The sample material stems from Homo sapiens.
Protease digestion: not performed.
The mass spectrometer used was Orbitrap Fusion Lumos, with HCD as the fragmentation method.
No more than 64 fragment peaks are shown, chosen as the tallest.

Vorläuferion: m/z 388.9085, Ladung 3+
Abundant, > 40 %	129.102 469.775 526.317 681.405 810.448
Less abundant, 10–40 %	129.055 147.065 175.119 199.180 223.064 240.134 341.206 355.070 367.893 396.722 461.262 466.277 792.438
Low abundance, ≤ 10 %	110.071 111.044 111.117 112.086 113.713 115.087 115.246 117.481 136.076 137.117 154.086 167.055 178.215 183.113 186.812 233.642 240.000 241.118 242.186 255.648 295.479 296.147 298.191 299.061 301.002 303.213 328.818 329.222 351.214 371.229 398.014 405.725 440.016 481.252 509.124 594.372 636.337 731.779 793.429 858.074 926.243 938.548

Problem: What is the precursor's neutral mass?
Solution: Neutral mass = 3 × (m/z − 1.00728) = 1163.704 Da.

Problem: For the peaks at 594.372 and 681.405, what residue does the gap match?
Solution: Gap 87.033: serine (S), residue mass 87.032.

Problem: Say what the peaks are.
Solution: 810.448 = y6 | 469.775 = y7++ | 526.317 = y8++ | 681.405 = y5 | 199.180 = a2 | 175.119 = y1 | 466.277 = y3 | 461.262 = y7-NH3++ | 396.722 = y6-H2O++ | 792.438 = y6-H2O | 341.206 = y5++ | 938.548 = y7 | 405.725 = y6++ | 594.372 = y4 | 242.186 = internal LK | 371.229 = internal LKE | 351.214 = y8+++ | 303.213 = y2 | 136.076 = Y immonium | 233.642 = y3++ | 112.086 = R-NH3 immonium

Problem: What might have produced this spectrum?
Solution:
1. ILKESKYKR	near certain, 99%